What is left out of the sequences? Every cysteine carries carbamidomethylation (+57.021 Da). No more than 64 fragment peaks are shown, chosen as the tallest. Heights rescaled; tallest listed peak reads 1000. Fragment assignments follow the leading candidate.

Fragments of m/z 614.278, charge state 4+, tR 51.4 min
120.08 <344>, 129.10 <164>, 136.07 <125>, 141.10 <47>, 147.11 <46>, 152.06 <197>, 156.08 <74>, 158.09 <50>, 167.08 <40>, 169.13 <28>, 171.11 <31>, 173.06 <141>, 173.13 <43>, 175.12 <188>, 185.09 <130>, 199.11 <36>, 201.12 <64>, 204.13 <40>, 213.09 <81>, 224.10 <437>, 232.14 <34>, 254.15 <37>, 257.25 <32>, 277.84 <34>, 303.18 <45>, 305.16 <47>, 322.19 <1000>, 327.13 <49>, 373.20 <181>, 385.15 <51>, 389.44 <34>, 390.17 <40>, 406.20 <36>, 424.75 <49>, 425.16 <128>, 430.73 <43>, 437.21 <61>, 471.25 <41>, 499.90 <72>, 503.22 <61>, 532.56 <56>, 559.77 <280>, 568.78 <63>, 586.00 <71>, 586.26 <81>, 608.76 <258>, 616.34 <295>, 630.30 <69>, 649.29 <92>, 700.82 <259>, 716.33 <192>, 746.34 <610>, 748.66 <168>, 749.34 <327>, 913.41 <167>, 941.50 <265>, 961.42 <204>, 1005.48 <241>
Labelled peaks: {"120.08": "imm. F", "158.09": "y1-NH3", "175.12": "y1", "305.16": "y2-NH3", "322.19": "y2", "327.13": "int. PDN", "425.16": "int. PPDD", "437.21": "y3", "559.77": "y9-H3PO4++", "586.00": "y19++++", "608.76": "y9++", "630.30": "int. PDNFR", "649.29": "y5", "746.34": "y6"}
Top hit: LPDNFRPPGEDFRS[Phospho]PPDDFR
Chance of being right: 90%
Elemental formula: C106H153N30O36P | Share of listed intensity explained: 40% | Backbone bonds with an ion: 7 of 19 | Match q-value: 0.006 | Source protein: RNA-binding protein 12B (RBM12B, Q8IXT5) | Protein positions: 861-880 | Protein's organism: Homo sapiens | Stretches of unproven order: P2-D11, F12-S14, P16-D17

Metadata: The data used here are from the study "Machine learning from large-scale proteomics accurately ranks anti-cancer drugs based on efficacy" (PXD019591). The sample derives from Homo sapiens. Experimental condition: material: cancer cell line. The proteins had been digested by trypsin. The data come from Q Exactive Plus.